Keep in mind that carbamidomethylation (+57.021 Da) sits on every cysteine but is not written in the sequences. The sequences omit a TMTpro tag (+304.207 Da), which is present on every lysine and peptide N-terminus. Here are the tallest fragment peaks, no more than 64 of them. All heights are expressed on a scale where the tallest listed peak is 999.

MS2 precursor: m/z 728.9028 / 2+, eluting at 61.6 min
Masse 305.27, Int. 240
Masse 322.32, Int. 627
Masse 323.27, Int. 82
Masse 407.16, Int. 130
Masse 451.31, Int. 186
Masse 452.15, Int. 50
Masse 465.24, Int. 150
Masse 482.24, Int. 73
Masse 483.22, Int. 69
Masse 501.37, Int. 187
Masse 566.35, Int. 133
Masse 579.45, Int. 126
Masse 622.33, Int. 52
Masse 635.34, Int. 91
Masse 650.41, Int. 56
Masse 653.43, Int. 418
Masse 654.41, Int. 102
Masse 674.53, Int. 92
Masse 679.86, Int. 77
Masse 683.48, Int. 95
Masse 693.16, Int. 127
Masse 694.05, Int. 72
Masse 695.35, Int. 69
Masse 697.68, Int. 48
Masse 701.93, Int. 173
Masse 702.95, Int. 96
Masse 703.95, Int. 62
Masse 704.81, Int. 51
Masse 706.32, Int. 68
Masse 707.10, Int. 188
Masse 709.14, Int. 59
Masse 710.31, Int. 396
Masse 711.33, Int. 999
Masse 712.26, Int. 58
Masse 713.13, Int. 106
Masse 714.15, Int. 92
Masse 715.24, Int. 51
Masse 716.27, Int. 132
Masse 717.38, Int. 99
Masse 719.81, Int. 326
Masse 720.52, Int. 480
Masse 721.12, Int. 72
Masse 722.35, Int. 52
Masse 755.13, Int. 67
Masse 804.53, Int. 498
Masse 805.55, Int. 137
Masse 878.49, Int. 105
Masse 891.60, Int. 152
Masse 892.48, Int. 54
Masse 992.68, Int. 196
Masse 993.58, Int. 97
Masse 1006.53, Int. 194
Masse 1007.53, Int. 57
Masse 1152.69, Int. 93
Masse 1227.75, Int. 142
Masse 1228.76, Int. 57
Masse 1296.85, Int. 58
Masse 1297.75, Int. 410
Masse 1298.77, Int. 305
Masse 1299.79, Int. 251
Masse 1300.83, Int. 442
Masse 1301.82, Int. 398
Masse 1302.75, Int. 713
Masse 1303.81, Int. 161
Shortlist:
* CTSPQQK (99%)
PTMs: only the fixed ones
Theoretical neutral mass: 1455.8001 Da
Error: -6.2 ppm
Explained intensity: 27%
Backbone bonds with an ion: 5 of 6
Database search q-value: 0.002
Source protein: Ankyrin repeat domain-containing protein 27 (ANKRD27, Q96NW4)
Position in protein: 277-283
Protein's organism: Homo sapiens
Neutral mass: 1455.791 Da
Ion assignments: 804.53 (y4); 653.43 (b3); 719.81 (parent-H2O^2+); 992.68 (y6); 1006.53 (b6); 451.31 (y1); 891.60 (y5); 465.24 (b1); 805.55 (y4 isotope); 566.35 (b2); 579.45 (y2); 878.49 (b5); 654.41 (b3 isotope); 993.58 (y6 isotope); 635.34 (b3-H2O); 1007.53 (b6 isotope); 892.48 (y5 isotope); 452.15 (y1 isotope)

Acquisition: The sample analysed here came from Homo sapiens. The protein sample was treated with trypsin for digestion. Run on Orbitrap Fusion, fragmented with CID. Fragment masses are of low resolution, good to about 0.5 m/z.